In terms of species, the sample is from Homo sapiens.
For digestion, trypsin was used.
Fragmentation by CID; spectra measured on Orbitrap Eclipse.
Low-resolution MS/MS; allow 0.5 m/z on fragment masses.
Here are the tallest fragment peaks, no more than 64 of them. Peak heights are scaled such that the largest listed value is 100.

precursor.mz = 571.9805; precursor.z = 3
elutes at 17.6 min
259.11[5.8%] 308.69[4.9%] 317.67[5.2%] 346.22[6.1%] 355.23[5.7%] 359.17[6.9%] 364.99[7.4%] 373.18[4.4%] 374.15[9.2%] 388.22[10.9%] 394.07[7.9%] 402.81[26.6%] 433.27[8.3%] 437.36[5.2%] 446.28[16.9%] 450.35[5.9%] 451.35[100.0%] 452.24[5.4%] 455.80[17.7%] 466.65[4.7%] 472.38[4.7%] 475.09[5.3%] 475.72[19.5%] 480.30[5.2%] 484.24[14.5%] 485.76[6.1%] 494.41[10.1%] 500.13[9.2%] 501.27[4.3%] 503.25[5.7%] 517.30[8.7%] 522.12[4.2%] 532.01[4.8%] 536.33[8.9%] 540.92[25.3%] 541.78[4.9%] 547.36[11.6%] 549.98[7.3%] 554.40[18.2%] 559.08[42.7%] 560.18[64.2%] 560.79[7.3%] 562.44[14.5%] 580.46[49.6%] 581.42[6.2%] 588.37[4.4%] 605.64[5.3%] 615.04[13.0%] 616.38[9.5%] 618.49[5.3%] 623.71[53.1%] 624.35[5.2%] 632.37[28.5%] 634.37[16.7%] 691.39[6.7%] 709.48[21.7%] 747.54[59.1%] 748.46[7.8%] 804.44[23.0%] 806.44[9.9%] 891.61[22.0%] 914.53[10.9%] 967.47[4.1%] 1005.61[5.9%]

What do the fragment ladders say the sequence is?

The precursor is at m/z 571.9805, its charge is 3+, and its neutral mass is 1712.920 Da.

In the y series, reading runs from the C-terminus and begins at water plus a proton (19.018):
y1 451.35: +432.33 = K(+304.21)
y2 580.46: +129.11 = E
y3 709.48: +129.02 = E
y? 967.47: +257.99 = possibly E + E
What is left from the last y ion to MH+: 746.46 = a gap of unknown composition

The b series is read from the N-terminus and starts from a proton (1.007):
b1 433.27: +432.26 = Q with the terminal +304.21
b2 547.36: +114.09 = N
b3 634.37: +87.01 = S
b4 747.54: +113.17 = L/I
b5 804.44: +56.90 = G
b6 891.61: +87.17 = S
b7 1005.61: +114.00 = N
From the last b ion to the whole peptide (MH+, less water): 690.31 = a gap of unknown composition

Sequence matched: (tmtpro)-QNSLGSNEEK(tmtpro) (theoretical mass 1712.919 Da). Caveat: nothing in these steps tells L from I.

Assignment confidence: almost certain, 99%
What each peak is: y1 at 451.35 | y2 at 580.46 | y3 at 709.48 | y3++ at 355.23 | y5++ at 455.80 | y6 at 967.47 | y6++ at 484.24 | y7++ at 540.92 | b1 at 433.27 | b2 at 547.36 | b3 at 634.37 | b4 at 747.54 | b5 at 804.44 | b5++ at 402.81 | b6 at 891.61 | b6++ at 446.28 | b7 at 1005.61 | y2-H2O at 562.44 | y4-NH3 at 806.44 | b3-H2O at 616.38 | b7-H2O++ at 494.41 | b8-H2O++ at 559.08 | b9-H2O++ at 623.71 | b9++ or y9-H2O++ at 632.37 | y1 isotope at 452.24 | y2 isotope at 581.42 | b4 isotope at 748.46